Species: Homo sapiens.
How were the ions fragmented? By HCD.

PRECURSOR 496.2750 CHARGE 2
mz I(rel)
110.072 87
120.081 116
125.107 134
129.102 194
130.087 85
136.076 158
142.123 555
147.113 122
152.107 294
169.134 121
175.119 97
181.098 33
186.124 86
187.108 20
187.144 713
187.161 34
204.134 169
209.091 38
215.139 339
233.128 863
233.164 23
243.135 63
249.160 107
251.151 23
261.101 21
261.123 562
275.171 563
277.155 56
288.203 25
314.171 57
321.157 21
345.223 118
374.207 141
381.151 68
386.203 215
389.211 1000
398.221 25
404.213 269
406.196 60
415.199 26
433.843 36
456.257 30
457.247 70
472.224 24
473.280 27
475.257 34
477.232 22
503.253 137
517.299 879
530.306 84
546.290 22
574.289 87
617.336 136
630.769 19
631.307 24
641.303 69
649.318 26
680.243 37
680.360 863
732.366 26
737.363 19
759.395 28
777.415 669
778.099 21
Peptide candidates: {"LTPYIEAGK": 0.99}
Backbone bonds with an ion: 7 of 8 | Species: Homo sapiens
Explained peaks:
* 147.113 = y1
* 204.134 = y2
* 275.171 = y3
* 404.213 = y4
* 517.299 = y5
* 680.360 = y6
* 777.415 = y7
* 389.211 = y7^2
* 215.139 = b2
* 475.257 = b4
* 129.102 = y1-18
* 130.087 = y1-17
* 186.124 = y2-18
* 187.108 = y2-17
* 386.203 = y4-18
* 457.247 = b4-18
* 187.144 = a2
* 233.128 = internal PY-28
* 243.135 = internal IE
* 249.160 = internal YI-28
* 261.123 = internal PY
* 277.155 = internal YI
* 314.171 = internal IEA
* 374.207 = internal PYI
* 406.196 = internal YIE
* 477.232 = internal YIEA
* 503.253 = internal PYIE
* 574.289 = internal PYIEA
* 631.307 = internal PYIEAG
* 136.076 = immonium Y